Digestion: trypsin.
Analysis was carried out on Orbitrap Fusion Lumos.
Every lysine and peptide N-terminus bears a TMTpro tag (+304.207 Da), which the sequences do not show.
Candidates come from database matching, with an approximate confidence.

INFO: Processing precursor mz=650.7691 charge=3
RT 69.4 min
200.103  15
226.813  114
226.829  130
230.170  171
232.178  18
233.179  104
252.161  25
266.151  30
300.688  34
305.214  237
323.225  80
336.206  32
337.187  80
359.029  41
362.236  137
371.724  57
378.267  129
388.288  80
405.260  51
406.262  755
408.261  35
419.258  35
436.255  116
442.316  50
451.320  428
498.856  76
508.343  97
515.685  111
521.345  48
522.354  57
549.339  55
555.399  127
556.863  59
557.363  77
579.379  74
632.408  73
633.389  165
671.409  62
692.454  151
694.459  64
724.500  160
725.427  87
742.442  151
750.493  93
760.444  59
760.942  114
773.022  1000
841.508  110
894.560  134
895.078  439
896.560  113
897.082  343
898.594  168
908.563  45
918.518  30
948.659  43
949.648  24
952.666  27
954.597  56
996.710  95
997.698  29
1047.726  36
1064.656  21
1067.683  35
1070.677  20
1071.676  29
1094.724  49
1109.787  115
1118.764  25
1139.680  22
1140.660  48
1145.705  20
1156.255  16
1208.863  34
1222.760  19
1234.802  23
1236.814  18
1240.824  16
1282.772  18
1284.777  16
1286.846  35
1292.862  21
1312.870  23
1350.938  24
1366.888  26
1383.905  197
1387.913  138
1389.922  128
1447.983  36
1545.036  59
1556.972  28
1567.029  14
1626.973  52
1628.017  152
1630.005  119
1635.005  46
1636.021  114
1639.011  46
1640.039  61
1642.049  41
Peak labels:
773.022 y9++
406.262 b1
451.320 y1
305.214 cleaved tag
724.500 y8++
742.442 b5
378.267 a1
555.399 y4++
436.255 int. PPAAV
1109.787 y4
515.685 y9+++
841.508 b6
996.710 y3
750.493 b9++
337.187 int. PPAA
498.856 y3++
671.409 b4
1545.036 y9
954.597 b7
549.339 int. PPAAVL
442.316 y2++
1447.983 y8
1067.683 b8
1208.863 y5
266.151 int. PPA
1350.938 y7
Top hit: TPPAAVLLKK - secure, 99%
Elemental formula: C73[13C]21H163N15[15N]6O21
Calculated monoisotopic mass: 1949.2859 Da
Precursor error: -0.2 ppm
Matched intensity: 44%
Backbone bonds with an ion: 9 of 9
Observed mass: 1949.285 Da